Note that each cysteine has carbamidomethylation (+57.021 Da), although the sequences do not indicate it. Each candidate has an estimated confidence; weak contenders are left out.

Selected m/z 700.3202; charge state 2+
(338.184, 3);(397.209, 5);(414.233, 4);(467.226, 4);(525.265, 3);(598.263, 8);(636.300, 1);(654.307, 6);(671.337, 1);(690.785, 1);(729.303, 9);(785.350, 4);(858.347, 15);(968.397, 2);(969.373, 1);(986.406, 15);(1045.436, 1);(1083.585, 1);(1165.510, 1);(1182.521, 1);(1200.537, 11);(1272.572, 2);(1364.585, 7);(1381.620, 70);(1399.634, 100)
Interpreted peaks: y2 +YR 338.184, y3 +E 467.226, y4 +M 598.263, y5 +M 729.303, y6 +E 858.347, y7 +Q 986.406, y8 +K(hib) 1200.537, y9^2 +A 636.300, b3 +QAK(hib) 414.233, b5 +QE 671.337, y7-H2O 968.397, y7-NH3 969.373, y8-H2O 1182.521, b3-NH3 397.209, b4-NH3 525.265, b5-NH3 654.307, b6-NH3 785.350, b8-NH3 1045.436, parent 1399.634
Candidates:
- QAK(hib)QEMMEYR (90%)
Mods: hydroxyisobutyrylation on K3
Molecular formula: C58H94N16O20S2
Calculated monoisotopic mass: 1398.6272 Da
Matched intensity: 70%
Bonds covered: 8 of 9
Protein's organism: Mus musculus
Precursor neutral mass: 1398.626 Da
Stretches of unproven order: Y9-R10

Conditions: Sampled organism(s): Mus musculus. The sample: material: kidney. Digested with trypsin. Mass spectrometer: timsTOF Pro. Fragment m/z values are singly charged equivalents where a charge could be assigned, and as recorded otherwise.